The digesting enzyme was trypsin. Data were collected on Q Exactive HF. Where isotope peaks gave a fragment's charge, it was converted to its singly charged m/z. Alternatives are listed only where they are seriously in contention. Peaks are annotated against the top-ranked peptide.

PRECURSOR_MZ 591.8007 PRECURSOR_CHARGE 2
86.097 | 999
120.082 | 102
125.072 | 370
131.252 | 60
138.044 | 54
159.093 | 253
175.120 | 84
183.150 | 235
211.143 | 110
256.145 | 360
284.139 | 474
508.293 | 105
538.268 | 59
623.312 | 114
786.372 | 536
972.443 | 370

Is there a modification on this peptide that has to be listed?
No modification to report.

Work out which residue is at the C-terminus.
That is arginine (R).

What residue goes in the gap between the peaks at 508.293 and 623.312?
gap=115.019; residue=aspartate (D); residue mass=115.027

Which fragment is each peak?
* 86.097 = immonium L/I
* 120.082 = immonium F
* 159.093 = immonium W
* 175.120 = y1
* 183.150 = a2
* 211.143 = b2
* 256.145 = int PW-CO
* 284.139 = int PW
* 508.293 = y4
* 623.312 = y5
* 786.372 = y6
* 972.443 = y7

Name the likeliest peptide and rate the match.
#1 IPWYDFVSR	0.99